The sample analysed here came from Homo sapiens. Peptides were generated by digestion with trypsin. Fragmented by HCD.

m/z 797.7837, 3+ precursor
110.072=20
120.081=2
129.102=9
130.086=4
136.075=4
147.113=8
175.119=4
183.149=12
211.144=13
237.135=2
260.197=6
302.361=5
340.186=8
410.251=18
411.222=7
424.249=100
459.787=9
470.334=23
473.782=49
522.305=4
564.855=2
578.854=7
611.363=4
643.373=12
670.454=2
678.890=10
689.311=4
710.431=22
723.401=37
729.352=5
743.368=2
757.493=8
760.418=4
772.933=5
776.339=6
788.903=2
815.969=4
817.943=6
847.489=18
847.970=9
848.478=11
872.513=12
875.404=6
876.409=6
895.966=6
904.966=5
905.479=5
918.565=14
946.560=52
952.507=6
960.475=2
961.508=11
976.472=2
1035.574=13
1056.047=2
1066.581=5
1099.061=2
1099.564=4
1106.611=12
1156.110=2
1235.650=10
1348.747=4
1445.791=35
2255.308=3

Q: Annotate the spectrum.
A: {"147.113": "y1 +K", "260.197": "y2 +I", "470.334": "y4 +PL", "670.454": "y6 +SL", "757.493": "y7 +S", "872.513": "y8 +D", "1035.574": "y9 +Y", "1106.611": "y10 +A", "1235.650": "y11 +E", "1348.747": "y12 +L", "1445.791": "y13 +P", "723.401": "y13^2", "772.933": "y14^2 +V", "611.363": "b5", "710.431": "b6 +V", "847.489": "b7 +H", "424.249": "b7^2", "946.560": "b8 +V", "473.782": "b8^2", "522.305": "b9^2 +P", "578.854": "b10^2 +L", "643.373": "b11^2 +E", "678.890": "b12^2 +A", "760.418": "b13^2 +Y", "817.943": "b14^2 +D", "904.966": "b16^2 +SS", "961.508": "b17^2 +L", "1066.581": "b19^2 +PL", "129.102": "y1-H2O", "130.086": "y1-NH3", "895.966": "b16-H2O^2", "952.507": "b17-H2O^2", "918.565": "a8", "183.149": "internal PL-CO", "211.144": "internal PL", "237.135": "internal VH", "340.186": "internal PLE", "411.222": "internal PLEA", "689.311": "internal PLEAYD", "110.072": "immonium H", "136.075": "immonium Y"}

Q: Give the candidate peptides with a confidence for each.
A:
1. LRNQVVHVPLEAYDSSLPLIK, probability 99%